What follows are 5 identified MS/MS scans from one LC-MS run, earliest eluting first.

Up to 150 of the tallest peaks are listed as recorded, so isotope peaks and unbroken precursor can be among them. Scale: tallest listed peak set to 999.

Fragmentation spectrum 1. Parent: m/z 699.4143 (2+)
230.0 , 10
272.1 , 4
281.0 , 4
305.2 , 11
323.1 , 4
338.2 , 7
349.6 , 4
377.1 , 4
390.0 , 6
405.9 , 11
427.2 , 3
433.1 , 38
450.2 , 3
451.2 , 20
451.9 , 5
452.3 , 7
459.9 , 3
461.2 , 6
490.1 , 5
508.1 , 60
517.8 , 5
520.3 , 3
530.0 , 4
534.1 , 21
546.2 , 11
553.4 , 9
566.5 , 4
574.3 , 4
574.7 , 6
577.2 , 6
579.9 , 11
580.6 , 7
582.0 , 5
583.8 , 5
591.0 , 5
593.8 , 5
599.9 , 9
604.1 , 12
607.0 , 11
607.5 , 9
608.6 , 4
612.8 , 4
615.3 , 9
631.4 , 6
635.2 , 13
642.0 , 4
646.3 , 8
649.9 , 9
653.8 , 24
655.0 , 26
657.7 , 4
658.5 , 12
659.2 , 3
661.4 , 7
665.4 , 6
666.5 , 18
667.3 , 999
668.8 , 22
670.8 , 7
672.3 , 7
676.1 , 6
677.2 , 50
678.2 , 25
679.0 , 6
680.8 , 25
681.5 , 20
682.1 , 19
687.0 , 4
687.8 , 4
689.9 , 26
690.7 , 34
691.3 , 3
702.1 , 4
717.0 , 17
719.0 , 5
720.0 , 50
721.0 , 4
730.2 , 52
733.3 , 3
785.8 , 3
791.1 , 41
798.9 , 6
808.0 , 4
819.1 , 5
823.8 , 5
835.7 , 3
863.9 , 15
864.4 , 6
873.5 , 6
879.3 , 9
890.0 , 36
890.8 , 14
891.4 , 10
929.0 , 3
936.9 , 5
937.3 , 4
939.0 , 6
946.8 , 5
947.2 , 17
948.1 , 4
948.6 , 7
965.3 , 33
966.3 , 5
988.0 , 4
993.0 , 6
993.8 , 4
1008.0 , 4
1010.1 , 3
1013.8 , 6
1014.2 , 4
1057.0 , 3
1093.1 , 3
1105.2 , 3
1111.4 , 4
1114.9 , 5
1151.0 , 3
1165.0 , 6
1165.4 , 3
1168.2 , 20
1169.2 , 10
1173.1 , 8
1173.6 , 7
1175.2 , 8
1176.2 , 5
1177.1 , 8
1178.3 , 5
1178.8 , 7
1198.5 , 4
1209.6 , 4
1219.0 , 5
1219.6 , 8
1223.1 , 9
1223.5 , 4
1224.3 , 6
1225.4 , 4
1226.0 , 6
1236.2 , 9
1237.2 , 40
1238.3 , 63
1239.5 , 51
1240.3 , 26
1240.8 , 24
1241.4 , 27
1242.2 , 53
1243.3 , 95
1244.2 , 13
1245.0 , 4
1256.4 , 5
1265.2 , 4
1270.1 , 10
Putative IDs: {"[+304.2071]-QTGEAVGK[+304.2071]": "very likely"}
Elemental formula: C48[13C]14H106N12[15N]4O19
Bond coverage: 5 of 7
What each peak is: y2 (508.1), b2 (534.1), b4 (720.0), b4 13C (721.0), b5 (791.1), y7 (965.3), y7 13C (966.3)

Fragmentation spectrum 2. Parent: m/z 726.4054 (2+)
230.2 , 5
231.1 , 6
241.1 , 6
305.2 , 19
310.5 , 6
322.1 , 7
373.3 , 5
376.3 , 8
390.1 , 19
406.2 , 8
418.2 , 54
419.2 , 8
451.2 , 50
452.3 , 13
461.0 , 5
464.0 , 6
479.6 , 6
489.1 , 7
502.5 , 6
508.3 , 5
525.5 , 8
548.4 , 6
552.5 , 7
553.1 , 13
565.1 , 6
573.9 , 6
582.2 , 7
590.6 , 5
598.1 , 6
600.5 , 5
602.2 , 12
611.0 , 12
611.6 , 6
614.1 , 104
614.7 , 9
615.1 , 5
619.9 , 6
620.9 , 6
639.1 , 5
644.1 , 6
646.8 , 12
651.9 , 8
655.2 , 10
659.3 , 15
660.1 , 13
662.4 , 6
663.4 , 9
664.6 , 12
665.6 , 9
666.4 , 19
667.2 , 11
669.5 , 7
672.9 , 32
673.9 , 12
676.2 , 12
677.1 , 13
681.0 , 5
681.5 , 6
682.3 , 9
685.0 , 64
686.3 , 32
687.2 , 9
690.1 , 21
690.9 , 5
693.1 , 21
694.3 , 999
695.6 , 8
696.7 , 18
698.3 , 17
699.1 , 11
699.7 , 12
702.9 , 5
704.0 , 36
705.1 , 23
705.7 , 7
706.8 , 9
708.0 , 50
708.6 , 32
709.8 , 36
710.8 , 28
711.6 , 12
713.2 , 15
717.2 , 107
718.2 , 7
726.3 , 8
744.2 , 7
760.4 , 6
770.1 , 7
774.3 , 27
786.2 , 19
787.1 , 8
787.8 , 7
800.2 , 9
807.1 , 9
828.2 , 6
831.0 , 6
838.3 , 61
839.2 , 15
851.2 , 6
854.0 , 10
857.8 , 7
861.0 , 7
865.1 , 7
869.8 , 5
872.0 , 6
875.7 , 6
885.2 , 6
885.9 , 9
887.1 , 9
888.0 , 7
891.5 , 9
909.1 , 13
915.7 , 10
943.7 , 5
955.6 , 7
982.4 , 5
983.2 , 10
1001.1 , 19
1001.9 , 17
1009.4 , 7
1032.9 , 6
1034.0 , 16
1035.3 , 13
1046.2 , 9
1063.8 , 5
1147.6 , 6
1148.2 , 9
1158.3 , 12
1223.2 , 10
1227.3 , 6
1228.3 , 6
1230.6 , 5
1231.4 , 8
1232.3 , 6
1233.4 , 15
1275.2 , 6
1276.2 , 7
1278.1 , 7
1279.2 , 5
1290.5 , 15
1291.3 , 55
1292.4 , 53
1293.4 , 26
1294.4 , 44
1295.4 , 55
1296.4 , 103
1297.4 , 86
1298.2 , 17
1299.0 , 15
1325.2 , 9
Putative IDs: {"[+304.2071]-TM[+15.9949]LGDYK[+304.2071]": "very likely"}
Elemental formula: C52[13C]14H108N10[15N]4O19S
Bond coverage: 2 of 6
What each peak is: y1 (451.2), y1 13C (452.3), y2 (614.1), precursor-H2O++ (717.2), b5 (838.3), b5 13C (839.2)

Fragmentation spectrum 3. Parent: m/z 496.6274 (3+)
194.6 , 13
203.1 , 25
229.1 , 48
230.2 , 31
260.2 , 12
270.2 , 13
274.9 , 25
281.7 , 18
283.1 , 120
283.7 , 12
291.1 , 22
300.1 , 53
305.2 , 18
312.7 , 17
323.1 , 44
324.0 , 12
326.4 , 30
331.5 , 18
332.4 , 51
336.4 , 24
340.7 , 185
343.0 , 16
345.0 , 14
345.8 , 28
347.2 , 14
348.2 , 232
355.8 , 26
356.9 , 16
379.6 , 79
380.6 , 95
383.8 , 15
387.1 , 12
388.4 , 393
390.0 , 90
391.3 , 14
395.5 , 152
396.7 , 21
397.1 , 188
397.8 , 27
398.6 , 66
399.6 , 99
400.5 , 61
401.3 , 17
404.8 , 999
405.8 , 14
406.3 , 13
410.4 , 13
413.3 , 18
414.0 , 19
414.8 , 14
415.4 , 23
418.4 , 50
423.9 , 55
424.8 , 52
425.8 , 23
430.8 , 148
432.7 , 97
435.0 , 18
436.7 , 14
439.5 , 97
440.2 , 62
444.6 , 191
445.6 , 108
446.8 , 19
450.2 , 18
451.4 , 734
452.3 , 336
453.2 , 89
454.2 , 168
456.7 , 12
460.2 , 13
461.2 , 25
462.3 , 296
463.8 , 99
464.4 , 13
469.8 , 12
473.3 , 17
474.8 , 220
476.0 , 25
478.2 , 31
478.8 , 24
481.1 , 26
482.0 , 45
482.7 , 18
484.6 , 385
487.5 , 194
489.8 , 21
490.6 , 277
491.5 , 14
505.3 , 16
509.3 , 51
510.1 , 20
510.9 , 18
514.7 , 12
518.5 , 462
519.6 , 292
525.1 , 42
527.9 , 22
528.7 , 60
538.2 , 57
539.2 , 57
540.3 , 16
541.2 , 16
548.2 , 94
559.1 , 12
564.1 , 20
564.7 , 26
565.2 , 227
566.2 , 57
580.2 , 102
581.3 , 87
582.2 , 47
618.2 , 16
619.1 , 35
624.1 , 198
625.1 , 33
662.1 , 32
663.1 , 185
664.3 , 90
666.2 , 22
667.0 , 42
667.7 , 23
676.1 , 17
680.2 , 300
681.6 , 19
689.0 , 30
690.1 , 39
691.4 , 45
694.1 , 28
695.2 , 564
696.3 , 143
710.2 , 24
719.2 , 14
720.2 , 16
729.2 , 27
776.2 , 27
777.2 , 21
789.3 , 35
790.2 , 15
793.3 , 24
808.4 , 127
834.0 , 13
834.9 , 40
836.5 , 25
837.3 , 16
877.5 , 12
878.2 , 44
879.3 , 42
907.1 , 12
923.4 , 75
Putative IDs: {"[+304.2071]-GYVALDNK[+304.2071]": "near certain"}
Elemental formula: C55[13C]14H112N12[15N]4O19
Bond coverage: 6 of 7
What each peak is: y2++ (283.1), y3++ (340.7), b4++ (348.2), y4++ (397.1), b5++ (404.8), y5++ (432.7), y1 (451.4), b6++ (462.3), precursor-H2O+++ (490.6), b2 (525.1), y2-NH3 (548.2), y2 (565.2), y2 13C (566.2), b3 (624.1), b3 13C (625.1), y3 (680.2), b4 (695.2), b4 13C (696.3), y4 (793.3), b5 (808.4), b6 (923.4)

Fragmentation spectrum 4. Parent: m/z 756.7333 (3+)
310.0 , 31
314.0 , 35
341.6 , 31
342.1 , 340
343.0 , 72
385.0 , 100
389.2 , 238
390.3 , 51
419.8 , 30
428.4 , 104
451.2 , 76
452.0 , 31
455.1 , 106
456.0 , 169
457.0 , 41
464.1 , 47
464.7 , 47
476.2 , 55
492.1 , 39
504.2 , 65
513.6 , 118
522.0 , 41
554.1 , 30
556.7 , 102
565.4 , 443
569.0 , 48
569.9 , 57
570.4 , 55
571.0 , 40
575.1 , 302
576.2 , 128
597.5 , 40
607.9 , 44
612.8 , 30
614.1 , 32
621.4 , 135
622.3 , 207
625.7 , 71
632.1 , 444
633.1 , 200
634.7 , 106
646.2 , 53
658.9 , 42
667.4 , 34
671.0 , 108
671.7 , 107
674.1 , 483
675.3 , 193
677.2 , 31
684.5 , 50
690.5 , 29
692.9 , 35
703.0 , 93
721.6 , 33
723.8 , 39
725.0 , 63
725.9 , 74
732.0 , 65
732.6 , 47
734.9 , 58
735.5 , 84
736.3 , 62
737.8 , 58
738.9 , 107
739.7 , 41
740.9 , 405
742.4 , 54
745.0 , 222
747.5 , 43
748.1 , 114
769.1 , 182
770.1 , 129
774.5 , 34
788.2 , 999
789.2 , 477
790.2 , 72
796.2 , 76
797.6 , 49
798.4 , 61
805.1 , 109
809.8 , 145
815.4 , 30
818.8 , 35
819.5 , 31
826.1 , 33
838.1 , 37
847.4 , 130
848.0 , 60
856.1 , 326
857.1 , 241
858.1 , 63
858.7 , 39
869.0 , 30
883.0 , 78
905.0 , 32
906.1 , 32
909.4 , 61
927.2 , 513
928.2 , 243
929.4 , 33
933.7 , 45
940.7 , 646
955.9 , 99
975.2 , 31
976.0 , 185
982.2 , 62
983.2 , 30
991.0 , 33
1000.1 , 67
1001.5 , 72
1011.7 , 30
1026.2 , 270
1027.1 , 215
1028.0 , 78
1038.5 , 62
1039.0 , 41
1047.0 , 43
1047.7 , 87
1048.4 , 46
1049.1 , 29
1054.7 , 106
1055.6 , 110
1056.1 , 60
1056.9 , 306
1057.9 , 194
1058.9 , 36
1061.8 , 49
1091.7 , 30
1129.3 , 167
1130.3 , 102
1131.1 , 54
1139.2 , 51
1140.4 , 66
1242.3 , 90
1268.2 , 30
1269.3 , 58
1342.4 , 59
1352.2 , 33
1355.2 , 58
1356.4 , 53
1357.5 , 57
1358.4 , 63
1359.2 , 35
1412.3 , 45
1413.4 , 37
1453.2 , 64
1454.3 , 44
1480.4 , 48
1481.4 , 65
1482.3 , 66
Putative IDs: {"[+304.2071]-GNVVNPDEIVASHGADTLR": "near certain"}
Elemental formula: C90[13C]7H159N27[15N]2O33
Bond coverage: 12 of 18
What each peak is: y7++ (385.0), y8++ (428.4), y9-H2O++ (455.1), y10++ (513.6), y16+++ (565.4), y5 or b3 (575.1), y6-H2O (614.1), b9++ (621.4), y6 (632.1), y6 13C (633.1), y12++ (634.7), b10++ (671.0), b4 (674.1), b4 13C (675.3), y14++ (740.9), y7 (769.1), b5 (788.2), b5 13C (789.2), b13-H2O++ (809.8), y16++ or b14++ (847.4), y8 (856.1), y9 (927.2), y9 13C (928.2), b16++ (940.7), y10 (1026.2), y10 13C (1027.1), b18++ (1047.7), b8 (1129.3), b8 13C (1130.3), b9 (1242.3), y14 (1480.4)

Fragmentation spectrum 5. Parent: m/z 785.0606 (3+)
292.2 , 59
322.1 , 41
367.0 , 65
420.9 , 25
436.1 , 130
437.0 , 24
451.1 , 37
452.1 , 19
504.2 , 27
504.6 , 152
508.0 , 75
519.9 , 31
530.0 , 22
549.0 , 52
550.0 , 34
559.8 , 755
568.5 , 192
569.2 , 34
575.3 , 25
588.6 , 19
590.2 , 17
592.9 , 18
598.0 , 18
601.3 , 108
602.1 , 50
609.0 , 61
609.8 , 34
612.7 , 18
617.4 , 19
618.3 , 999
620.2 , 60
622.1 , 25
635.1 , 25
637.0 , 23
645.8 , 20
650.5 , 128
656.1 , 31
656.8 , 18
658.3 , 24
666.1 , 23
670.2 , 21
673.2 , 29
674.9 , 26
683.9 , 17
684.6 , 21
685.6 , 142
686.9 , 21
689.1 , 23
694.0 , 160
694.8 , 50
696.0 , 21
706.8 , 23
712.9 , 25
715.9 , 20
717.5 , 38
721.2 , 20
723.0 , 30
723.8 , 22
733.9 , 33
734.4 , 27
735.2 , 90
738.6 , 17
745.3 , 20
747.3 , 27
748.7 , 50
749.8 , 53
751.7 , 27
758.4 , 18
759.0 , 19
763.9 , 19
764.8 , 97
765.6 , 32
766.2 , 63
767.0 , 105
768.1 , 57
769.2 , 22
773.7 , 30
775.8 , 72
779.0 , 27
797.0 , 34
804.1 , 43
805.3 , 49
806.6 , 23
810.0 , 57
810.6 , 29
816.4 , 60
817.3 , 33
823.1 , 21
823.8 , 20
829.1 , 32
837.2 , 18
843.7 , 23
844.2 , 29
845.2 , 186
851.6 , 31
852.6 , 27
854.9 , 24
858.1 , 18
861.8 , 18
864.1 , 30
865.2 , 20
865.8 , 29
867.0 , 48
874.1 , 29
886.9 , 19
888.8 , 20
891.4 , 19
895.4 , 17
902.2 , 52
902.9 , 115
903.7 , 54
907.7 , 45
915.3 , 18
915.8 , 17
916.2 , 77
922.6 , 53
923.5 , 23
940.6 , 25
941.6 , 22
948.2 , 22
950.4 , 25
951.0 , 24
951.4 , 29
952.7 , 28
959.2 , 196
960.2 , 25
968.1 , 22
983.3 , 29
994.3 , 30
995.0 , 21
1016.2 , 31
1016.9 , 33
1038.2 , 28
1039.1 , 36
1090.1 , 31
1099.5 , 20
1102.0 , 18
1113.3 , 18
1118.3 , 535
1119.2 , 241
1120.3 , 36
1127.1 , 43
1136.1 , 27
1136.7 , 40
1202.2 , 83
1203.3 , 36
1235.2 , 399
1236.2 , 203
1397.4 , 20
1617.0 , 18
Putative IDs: {"[+304.2071]-FTYEYQVPSEANAINFR": "near certain"}
Elemental formula: C102[13C]7H158N24[15N]2O32
Bond coverage: 9 of 16
Species: Bacillus phage
What each peak is: y2 (322.1), y3 (436.1), y3 13C (437.0), b5++ (504.6), y10++ (559.8), b6++ (568.5), b7++ (618.3), y5 (620.2), y7 (805.3), b4 (845.2), b13++ (902.9), b14++ (959.2), y10 (1118.3), y10 13C (1119.2), b7 (1235.2), b7 13C (1236.2)

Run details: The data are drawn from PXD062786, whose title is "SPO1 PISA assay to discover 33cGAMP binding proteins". Organism of origin: Bacillus phage SPO1. The study asks which proteins in Bacillus phage SPO1-infected cell lysate bind the bacterial immune signal 3′3′-cGAMP, as part of discovering the anti-CBASS protein Acb4. Lysates were incubated with buffer, 3′3′-cGAMP or 3′3′-cGG, heated across a temperature gradient, and the soluble proteins were compared by TMT-multiplexed proteome integral solubility alteration (PISA) proteomics. Sample details: material: phage-infected cell lysate; extract: soluble protein after heat treatment (PISA); multiplexed conditions: buffer control, 3′3′-cGAMP 200 µM, 3′3′-cGG 200 µM; heat gradient 48–58 °C. Digestion protease: trypsin. Fragmentation: CID; instrument: Orbitrap Eclipse. Fragments were measured at unit resolution, so match them within 0.5 m/z.